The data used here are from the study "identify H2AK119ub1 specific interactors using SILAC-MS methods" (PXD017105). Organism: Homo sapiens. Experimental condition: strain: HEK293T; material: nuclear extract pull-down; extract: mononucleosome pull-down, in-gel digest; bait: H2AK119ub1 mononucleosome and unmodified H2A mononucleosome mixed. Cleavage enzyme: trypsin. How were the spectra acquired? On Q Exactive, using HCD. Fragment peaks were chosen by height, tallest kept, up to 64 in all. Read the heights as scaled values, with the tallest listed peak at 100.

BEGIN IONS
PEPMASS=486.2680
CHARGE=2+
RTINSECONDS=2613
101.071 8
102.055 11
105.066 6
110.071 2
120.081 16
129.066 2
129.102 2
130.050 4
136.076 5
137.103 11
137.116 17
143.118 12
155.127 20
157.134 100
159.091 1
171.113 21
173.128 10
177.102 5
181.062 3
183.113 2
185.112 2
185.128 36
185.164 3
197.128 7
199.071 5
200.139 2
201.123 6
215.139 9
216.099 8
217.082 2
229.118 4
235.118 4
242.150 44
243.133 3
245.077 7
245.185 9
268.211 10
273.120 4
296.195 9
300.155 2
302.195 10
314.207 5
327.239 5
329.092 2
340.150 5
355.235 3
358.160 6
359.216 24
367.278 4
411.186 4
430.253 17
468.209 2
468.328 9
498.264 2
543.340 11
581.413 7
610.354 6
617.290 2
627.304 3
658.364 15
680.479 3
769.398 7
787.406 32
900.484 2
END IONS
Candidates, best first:
* ALEDLAGFK(+8) (prob. 0.50)
* AIEDLAGFK(+8) (prob. 0.50)
Explained peaks for the leading candidate: 101.071 -> internal AG-CO; 102.055 -> imm E; 120.081 -> imm F; 129.066 -> internal AG; 137.116 -> y1-H2O; 155.127 -> y1; 157.134 -> a2; 185.128 -> b2; 201.123 -> internal DL-CO; 215.139 -> internal LE-CO; 217.082 -> internal ED-CO; 229.118 -> internal DL; 242.150 -> internal LAG; 243.133 -> internal LE; 245.077 -> internal ED; 300.155 -> internal DLA; 302.195 -> y2; 340.150 -> internal LED-H2O; 358.160 -> internal LED; 359.216 -> y3; 411.186 -> b4-H2O; 430.253 -> y4; 543.340 -> y5; 658.364 -> y6; 769.398 -> y7-H2O; 787.406 -> y7; 900.484 -> y8